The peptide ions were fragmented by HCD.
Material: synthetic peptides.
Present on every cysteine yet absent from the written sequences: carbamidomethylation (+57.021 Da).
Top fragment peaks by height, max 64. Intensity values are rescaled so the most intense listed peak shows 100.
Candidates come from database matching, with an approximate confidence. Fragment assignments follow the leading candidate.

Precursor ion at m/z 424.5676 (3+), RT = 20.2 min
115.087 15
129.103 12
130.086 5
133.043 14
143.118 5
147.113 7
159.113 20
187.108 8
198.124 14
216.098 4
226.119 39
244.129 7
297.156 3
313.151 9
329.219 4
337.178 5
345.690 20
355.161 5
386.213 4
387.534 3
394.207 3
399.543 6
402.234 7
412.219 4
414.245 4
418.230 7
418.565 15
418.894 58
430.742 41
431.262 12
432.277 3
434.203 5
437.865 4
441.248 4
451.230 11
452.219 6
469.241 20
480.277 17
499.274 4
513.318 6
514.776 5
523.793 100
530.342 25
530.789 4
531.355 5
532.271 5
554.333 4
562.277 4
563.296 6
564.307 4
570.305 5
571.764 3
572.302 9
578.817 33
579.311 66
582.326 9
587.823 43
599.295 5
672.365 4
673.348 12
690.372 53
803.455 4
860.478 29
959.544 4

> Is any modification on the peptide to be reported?
No, none.

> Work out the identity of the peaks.
147.113 → y1
530.342 → y4
690.372 → y5
345.690 → y5++
803.455 → y6
402.234 → y6++
860.478 → y7
430.742 → y7++
959.544 → y8
480.277 → y8++
523.793 → y9++
587.823 → y10++
226.119 → b2
313.151 → b3
412.219 → b4
469.241 → b5
582.326 → b6
563.296 → b10++
129.103 → y1-H2O
130.086 → y1-NH3
414.245 → y3-NH3
513.318 → y4-NH3
673.348 → y5-NH3
337.178 → y5-NH3++
578.817 → y10-H2O++
579.311 → y10-NH3++
394.207 → b4-H2O
451.230 → b5-H2O
452.219 → b5-NH3
198.124 → a2
441.248 → a5
554.333 → a6
418.565 → parent-H2O+++
418.894 → parent-NH3+++
159.113 → internal-SV-CO
187.108 → internal-SV
216.098 → internal-QS
244.129 → internal-SVG
133.043 → immonium C(cam)

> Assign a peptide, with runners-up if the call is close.
PQSVGICVRQK (99%)